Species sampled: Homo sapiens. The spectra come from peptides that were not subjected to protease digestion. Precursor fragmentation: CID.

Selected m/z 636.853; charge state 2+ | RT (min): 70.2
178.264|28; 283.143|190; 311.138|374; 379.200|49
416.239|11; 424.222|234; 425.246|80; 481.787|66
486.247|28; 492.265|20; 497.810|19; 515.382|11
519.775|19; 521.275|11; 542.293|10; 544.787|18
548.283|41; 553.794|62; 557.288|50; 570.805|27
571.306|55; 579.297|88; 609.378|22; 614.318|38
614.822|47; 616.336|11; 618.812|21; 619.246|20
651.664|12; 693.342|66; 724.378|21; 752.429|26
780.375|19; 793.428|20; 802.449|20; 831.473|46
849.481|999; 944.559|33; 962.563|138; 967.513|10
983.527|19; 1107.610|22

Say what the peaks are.
- 542.293: y5
- 752.429: y7
- 849.481: y8
- 425.246: y8^2+
- 962.563: y9
- 481.787: y9^2+
- 311.138: b2
- 424.222: b3
- 521.275: b4
- 802.449: b7
- 571.306: b10^2+
- 831.473: y8-H2O
- 416.239: y8-H2O^2+
- 944.559: y9-H2O
- 1107.610: y10-H2O
- 283.143: a2

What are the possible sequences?
FYIPPLATHTI
Reliability: very high, 99%